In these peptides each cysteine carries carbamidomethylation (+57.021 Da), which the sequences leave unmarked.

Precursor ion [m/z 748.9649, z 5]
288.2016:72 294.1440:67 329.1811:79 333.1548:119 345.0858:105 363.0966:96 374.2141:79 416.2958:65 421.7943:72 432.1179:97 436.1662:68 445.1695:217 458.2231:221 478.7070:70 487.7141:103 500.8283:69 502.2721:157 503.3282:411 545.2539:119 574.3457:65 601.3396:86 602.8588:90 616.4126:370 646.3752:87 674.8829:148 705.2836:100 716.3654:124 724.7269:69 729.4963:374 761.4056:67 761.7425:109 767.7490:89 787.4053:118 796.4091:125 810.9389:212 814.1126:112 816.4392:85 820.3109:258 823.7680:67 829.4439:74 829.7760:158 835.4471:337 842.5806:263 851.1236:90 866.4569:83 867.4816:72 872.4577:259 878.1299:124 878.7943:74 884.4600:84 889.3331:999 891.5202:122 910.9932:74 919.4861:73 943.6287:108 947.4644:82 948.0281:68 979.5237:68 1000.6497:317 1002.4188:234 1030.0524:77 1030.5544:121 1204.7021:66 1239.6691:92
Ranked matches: {"KESESCDCLQGFQLTHSLGGGTGSGM[Oxidation]GTLLISKIR": "99%"}
Formula: C155H258N46O55S3 | Calculated monoisotopic mass: 3739.7968 Da | Bonds covered: 21 of 34 | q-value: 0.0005
Interpreted peaks: 288.2016 [y2], 416.2958 [y3], 503.3282 [y4], 616.4126 [y5], 729.4963 [y6], 842.5806 [y7], 421.7943 [y7++], 943.6287 [y8], 1000.6497 [y9], 500.8283 [y9++], 574.3457 [y10++], 1204.7021 [y11], 602.8588 [y11++], 646.3752 [y12++], 674.8829 [y13++], 810.9389 [y17++], 867.4816 [y18++], 910.9932 [y19++], 979.5237 [y20++], 1030.0524 [y21++], 724.7269 [y22+++], 816.4392 [y24+++], 835.4471 [y25+++], 878.1299 [y26+++], 333.1548 [QGF internal], 345.0858 [SCD-H2O internal], 363.0966 [SCD internal], 1030.5544 [y21++ iso1]

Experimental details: Organisms in this study: Homo sapiens and Doryteuthis pealeii. The protease used was trypsin. The instrument in this experiment was Orbitrap Exploris 480; ions were fragmented by HCD.